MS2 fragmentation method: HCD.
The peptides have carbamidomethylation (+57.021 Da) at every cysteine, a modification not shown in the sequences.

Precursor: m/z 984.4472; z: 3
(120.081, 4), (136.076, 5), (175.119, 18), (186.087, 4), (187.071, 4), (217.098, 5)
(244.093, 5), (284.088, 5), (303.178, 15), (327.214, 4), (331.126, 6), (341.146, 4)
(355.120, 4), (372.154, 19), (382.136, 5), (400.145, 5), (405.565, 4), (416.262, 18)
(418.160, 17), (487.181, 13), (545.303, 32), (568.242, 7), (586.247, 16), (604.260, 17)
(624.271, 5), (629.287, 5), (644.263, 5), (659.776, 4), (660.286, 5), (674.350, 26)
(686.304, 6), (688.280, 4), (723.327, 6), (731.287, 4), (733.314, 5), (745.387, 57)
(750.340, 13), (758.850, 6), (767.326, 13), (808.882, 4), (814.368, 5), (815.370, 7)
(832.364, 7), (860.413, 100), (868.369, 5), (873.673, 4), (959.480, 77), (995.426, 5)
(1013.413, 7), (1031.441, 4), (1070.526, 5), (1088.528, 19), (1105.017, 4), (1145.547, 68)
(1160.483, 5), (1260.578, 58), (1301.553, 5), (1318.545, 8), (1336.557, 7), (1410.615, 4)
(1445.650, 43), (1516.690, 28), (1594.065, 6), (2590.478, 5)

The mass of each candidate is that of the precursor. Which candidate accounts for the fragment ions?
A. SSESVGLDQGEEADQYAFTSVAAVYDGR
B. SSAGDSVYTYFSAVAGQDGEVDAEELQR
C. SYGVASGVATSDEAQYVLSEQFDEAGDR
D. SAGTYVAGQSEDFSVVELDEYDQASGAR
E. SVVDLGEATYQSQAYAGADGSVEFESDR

Best fit: B

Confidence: secure
Identified fragments: 175.12: y1 +R; 303.18: y2 +Q; 416.26: y3 +L; 545.30: y4 +E; 674.35: y5 +E; 745.39: y6 +A; 860.41: y7 +D; 959.48: y8 +V; 1088.53: y9 +E; 1145.55: y10 +G; 1260.58: y11 +D; 1445.65: y13 +GQ; 723.33: y13^2+; 1516.69: y14 +A; 758.85: y14^2+; 418.16: b5; 604.26: b7 +SV; 767.33: b8 +Y; 868.37: b9 +T; 1031.44: b10 +Y; 1336.56: b13 +FSA; 1070.53: y9-18; 686.30: y12-17^2+; 750.34: y14-17^2+; 400.15: b5-18; 487.18: b6-18; 586.25: b7-18; 1013.41: b10-18; 1160.48: b11-18; 186.09: GQ internal; 187.07: GE internal; 244.09: QD internal; 331.13: SAGD internal; 372.15: AGQD internal; 120.08: imm. F; 136.08: imm. Y